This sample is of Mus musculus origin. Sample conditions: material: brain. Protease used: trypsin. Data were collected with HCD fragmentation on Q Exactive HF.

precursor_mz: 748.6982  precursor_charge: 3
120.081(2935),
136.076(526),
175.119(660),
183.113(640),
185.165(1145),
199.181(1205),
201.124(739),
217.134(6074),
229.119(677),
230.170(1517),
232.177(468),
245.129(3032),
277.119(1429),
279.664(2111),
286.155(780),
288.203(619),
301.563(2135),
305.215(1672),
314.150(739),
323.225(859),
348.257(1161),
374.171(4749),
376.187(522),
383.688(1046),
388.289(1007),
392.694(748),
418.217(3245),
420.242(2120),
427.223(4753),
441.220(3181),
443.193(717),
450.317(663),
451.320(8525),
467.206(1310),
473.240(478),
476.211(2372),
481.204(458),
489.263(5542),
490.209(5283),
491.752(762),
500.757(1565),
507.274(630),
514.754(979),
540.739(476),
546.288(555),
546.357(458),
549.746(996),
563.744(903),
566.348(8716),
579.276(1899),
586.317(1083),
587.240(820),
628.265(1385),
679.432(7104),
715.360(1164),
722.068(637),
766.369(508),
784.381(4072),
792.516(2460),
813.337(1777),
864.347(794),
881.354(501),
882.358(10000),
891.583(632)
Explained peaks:
| m/z | ion |
|---|---|
| 120.081 | immonium F |
| 201.124 | int EV-CO |
| 217.134 | int PF-CO |
| 229.119 | int EV |
| 245.129 | int PF |
| 277.119 | int FE |
| 305.215 | whole tag |
| 374.171 | int PFE |
| 376.187 | int FEV |
| 420.242 | b1 |
| 451.320 | y1 |
| 473.240 | int PFEV |
| 489.263 | b2-H3PO4 |
| 566.348 | y2 |
| 586.317 | b3-H3PO4 |
| 587.240 | b2 |
| 679.432 | y3 |
| 715.360 | b4-H3PO4 |
| 792.516 | y4 |
| 813.337 | b4 |
| 882.358 | b5-H3PO4 |
| 891.583 | y5 |
Interpretation: (+304.21)-DS(+79.97)PES(+79.97)PFEVIIDK(+304.21), high, 99%
Mods: a TMTpro tag on the N-terminus, phosphorylation on S2, phosphorylation on S5 and a TMTpro tag on K13; Intensity explained: 56%; Cleavages seen: 8 of 12; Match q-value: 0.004; From protein: Reticulon-3 (Rtn3, Q9ES97)